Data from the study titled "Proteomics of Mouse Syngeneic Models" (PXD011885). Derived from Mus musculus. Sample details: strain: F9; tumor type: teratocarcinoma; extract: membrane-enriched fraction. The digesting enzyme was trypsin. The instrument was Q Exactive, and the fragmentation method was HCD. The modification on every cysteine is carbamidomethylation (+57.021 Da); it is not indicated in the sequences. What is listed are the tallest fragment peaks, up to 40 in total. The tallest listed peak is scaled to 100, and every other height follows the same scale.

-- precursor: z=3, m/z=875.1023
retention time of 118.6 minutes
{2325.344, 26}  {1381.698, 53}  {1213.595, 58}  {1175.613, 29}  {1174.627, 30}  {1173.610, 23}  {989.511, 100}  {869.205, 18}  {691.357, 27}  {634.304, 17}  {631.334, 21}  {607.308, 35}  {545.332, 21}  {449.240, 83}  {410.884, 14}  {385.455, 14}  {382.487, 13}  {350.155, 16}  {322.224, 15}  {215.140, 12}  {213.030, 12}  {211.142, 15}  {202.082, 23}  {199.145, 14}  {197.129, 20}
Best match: SNICMPDPLLTPAPEDIQAGLAGDK
Conf.: 0.60
Runners-up: other [0.40]
Labelled peaks: y7 at 631.33, y12 at 1213.60, y12++ at 607.31, y14 at 1381.70, y14++ at 691.36, b2 at 202.08, y13-NH3++ at 634.30